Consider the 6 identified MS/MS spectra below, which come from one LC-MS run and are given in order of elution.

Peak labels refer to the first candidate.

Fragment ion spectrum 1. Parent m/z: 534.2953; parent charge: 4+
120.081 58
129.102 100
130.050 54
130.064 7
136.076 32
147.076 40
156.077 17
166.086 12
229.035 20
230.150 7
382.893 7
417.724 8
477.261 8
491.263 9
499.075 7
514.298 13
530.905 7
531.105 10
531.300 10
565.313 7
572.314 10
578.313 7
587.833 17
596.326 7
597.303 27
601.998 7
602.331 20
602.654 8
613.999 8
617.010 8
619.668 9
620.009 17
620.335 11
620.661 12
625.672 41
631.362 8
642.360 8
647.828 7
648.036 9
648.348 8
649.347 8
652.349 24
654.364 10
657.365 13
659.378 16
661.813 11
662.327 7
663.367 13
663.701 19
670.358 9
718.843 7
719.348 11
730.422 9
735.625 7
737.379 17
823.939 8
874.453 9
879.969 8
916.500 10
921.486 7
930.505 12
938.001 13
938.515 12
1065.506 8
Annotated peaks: {"y1 +Q": 147.08, "y6": 659.38, "y7 +A": 730.42, "b2 +KT": 230.15, "b9²⁺": 514.30, "b10²⁺ +F": 587.83, "b11²⁺ +E": 652.35, "b15³⁺": 578.31, "b16³⁺ +A": 602.00, "b17²⁺ +A": 938.00, "b17³⁺": 625.67, "b18³⁺ +L": 663.37, "y1-NH3": 130.05, "y6-NH3": 642.36, "y16-H2O²⁺": 879.97, "imm. F": 120.08, "b18³⁺ M+1": 663.70}
Call: KTKEGVREVFETATRAALQ - high

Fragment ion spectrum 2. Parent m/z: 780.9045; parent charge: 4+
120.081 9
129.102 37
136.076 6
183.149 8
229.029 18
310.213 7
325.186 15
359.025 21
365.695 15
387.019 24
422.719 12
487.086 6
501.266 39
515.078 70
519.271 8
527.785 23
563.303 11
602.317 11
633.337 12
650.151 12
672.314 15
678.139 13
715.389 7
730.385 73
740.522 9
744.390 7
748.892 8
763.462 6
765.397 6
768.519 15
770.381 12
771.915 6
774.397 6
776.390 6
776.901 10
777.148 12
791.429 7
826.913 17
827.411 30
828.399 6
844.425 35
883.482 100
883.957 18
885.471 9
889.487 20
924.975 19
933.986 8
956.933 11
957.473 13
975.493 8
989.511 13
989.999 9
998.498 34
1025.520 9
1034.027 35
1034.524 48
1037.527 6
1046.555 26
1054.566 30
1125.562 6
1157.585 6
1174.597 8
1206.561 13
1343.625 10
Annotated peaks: {"y5": 633.34, "y6 +P": 730.39, "y6²⁺": 365.70, "y7 +N": 844.43, "y7²⁺": 422.72, "y9 +PL": 1054.57, "y9²⁺": 527.79, "y10²⁺ +A": 563.30, "y14²⁺": 791.43, "y16²⁺ +PV": 889.49, "b10": 1206.56, "b11 +H": 1343.63, "b11²⁺": 672.31, "b13²⁺ +PV": 770.38, "b14²⁺ +L": 826.91, "b16²⁺ +LT": 933.99, "b17²⁺ +E": 998.50, "b18²⁺ +A": 1034.03, "y7-NH3": 827.41, "y9-NH3": 1037.53, "y9-NH3²⁺": 519.27, "b16-H2O²⁺": 924.98, "b17-H2O²⁺": 989.51, "b17-NH3²⁺": 990.00, "b18-NH3²⁺": 1025.52, "prec-H2O⁴⁺": 776.39, "int(PVL)": 310.21, "int(PLN)": 325.19, "imm. F": 120.08, "b18²⁺ M+1": 1034.52}
Call: KDQLQTFSEEHPVLLTEAPLNPSKNRE - fairly high

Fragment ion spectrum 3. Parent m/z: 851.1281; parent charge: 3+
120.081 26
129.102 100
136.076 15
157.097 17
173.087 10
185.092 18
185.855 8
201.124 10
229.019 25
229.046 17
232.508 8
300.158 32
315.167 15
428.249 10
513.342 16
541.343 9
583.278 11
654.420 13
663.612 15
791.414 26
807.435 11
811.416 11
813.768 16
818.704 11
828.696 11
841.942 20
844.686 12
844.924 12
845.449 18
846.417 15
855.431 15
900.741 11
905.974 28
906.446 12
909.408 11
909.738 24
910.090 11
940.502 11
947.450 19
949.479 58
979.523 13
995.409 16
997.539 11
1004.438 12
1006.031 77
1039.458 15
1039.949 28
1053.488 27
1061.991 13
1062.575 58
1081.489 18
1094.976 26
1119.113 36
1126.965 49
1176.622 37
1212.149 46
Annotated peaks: {"y14²⁺": 791.41, "y15²⁺ +Q": 855.43, "y16²⁺ +T": 905.97, "y17²⁺ +S": 949.48, "y18²⁺ +L": 1006.03, "y19²⁺ +L": 1062.58, "y20²⁺ +L": 1119.11, "y21²⁺ +D": 1176.62, "y22²⁺ +A": 1212.15, "b3 +KAD": 315.17, "b4 +L": 428.25, "b5 +L": 541.34, "b6 +L": 654.42, "b16²⁺": 841.94, "a5": 513.34, "prec-NH3³⁺": 845.45, "int(ADL)": 300.16}
Call: KADLLLSTQPGREEGSPLELERL - fairly high

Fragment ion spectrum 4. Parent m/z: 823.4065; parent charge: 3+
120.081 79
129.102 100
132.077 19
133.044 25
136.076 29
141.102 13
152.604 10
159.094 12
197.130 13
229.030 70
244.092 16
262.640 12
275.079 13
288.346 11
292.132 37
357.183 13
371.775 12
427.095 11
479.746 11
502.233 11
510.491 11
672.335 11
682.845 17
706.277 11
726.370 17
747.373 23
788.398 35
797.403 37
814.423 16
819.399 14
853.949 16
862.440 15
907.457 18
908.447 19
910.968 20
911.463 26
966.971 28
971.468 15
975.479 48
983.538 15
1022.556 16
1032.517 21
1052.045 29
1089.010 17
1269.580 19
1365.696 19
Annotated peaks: {"y2 +C[+57.0215]I": 292.13, "b8": 907.46, "b12²⁺": 682.85, "b14²⁺ +QT": 797.40, "b15²⁺ +L": 853.95, "b16²⁺ +N": 910.97, "b17²⁺ +E": 975.48, "y4-NH3": 502.23, "y18-H2O²⁺": 1032.52, "b14-H2O²⁺": 788.40, "b17-NH3²⁺": 966.97, "imm. C(cam)": 133.04, "b16²⁺ M+1": 911.46}
Call: KEENVGLHQTLDQTLNELNC[+57.0215]I - fairly high

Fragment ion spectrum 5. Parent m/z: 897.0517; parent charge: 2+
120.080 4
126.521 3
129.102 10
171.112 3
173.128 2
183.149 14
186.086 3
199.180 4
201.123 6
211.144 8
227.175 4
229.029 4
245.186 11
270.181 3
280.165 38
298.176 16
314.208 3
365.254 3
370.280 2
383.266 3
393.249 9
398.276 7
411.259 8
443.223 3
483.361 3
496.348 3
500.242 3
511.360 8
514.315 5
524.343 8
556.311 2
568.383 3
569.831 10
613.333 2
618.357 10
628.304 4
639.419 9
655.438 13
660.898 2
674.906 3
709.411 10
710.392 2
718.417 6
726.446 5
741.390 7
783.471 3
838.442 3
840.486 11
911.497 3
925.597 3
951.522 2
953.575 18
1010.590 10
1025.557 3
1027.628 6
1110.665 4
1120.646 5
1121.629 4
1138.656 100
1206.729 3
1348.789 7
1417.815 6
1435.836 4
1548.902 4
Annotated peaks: {"y2 +LL": 245.19, "y6": 655.44, "b4": 398.28, "b5 +L": 511.36, "b6 +G": 568.38, "b7 +A": 639.42, "b8 +S": 726.45, "b9 +G": 783.47, "b10 +G": 840.49, "b11 +I": 953.58, "b12 +G": 1010.59, "b13 +Q": 1138.66, "b13²⁺": 569.83, "b14²⁺ +P": 618.36, "b15 +L": 1348.79, "b15²⁺": 674.91, "b16 +S": 1435.84, "b16²⁺": 718.42, "b17 +L": 1548.90, "y2-H2O": 227.18, "b2-NH3": 211.14, "b13-H2O": 1120.65, "b13-NH3": 1121.63, "b16-H2O": 1417.82, "a4": 370.28, "a5": 483.36, "a13": 1110.67, "int(VA)": 171.11, "int(LS-CO)": 173.13, "int(GQ)": 186.09, "int(LS)": 201.12, "int(VAV)": 270.18, "int(PLS-H2O)": 280.17, "int(PLS)": 298.18, "int(LSL)": 314.21, "int(VAVL)": 383.27, "int(PLSL)": 411.26, "int(PLSLL)": 524.34}
Call: KVAVLGASGGIGQPLSLLL - high

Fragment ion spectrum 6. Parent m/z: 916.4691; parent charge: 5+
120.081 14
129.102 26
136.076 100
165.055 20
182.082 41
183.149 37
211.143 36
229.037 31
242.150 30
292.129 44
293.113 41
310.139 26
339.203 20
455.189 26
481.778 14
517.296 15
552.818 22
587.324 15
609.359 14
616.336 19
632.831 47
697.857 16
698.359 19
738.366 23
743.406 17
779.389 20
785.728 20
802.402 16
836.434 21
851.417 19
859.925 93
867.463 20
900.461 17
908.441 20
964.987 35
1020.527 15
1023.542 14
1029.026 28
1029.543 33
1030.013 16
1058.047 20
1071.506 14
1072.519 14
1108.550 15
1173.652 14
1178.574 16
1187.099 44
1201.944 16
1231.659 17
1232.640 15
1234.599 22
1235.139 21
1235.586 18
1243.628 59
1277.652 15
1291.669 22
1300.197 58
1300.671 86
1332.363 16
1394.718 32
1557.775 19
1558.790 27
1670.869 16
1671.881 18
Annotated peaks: {"y1 +Y": 182.08, "y2 +Q": 310.14, "b8²⁺": 481.78, "b9²⁺ +A": 517.30, "b10²⁺ +A": 552.82, "b11²⁺ +C[+57.0215]": 632.83, "b14²⁺ +PNQ": 802.40, "b15²⁺ +D": 859.93, "b16²⁺ +P": 908.44, "b17²⁺ +L": 964.99, "b18²⁺ +Q": 1029.03, "b22²⁺": 1187.10, "b23²⁺ +L": 1243.63, "b24²⁺ +I": 1300.20, "y2-H2O": 292.13, "y2-NH3": 293.11, "b15-NH3²⁺": 851.42, "b18-NH3²⁺": 1020.53, "b22-NH3²⁺": 1178.57, "b23-NH3²⁺": 1235.14, "b24-NH3²⁺": 1291.67, "int(PL-CO)": 183.15, "int(PL)": 211.14, "int(LQ)": 242.15, "int(PLQ)": 339.20, "int(PNQD)": 455.19, "int(PLLGID)": 609.36, "imm. Y": 136.08}
Call: KERGHLQIAAC[+57.0215]PNQDPLQGTTGLIPLLGIDVWEHAYYLQY - fairly high

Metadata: The sample under study is from Homo sapiens. Recorded for this sample: material: frontal cortex; clinical group: Alzheimer's disease. Enzyme: Lys-N. Fragment spectra were generated by HCD and measured on Orbitrap Eclipse.